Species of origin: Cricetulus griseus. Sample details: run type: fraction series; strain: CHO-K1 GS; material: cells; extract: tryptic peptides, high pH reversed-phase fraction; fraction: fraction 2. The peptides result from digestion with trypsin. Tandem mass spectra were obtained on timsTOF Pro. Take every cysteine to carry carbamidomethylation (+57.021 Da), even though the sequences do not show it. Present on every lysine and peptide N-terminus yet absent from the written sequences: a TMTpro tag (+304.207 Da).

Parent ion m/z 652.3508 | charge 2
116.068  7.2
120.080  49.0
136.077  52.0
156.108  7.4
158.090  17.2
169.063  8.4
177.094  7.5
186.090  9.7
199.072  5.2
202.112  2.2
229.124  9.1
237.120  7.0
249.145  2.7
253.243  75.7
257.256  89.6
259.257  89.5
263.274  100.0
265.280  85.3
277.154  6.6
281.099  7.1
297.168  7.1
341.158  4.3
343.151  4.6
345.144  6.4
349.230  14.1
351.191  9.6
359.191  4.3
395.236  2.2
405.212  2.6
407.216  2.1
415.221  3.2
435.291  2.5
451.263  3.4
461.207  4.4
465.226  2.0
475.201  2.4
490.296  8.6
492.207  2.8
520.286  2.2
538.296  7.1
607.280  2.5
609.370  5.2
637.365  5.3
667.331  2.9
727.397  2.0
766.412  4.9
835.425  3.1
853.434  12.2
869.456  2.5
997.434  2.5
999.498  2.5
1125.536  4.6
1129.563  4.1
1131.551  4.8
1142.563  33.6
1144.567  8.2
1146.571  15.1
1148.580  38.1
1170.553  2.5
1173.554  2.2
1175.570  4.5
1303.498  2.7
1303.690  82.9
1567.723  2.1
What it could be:
* GQFESYLR | 0.99
PTMs: only the fixed ones
Elemental formula: C53[13C]7H91N13[15N]2O17
Calculated monoisotopic mass: 1302.6893 Da
Precursor error: -1.7 ppm
Explained intensity: 26%
Bonds covered: 5 of 7
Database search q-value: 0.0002
Taxon: Cricetulus griseus
Precursor neutral mass: 1302.687 Da
Order not shown by the fragments: G1-Q2, Y6-L7
Matched peaks: y3 451.263; y4 538.296; y5 667.331; b2 490.296; b3 637.365; b4 766.412; b5 853.434; b7 1129.563; y1-NH3 158.090; y4-H2O 520.286; b5-H2O 835.425; a3 609.370; p 1303.690; imm F 120.080; imm Y 136.077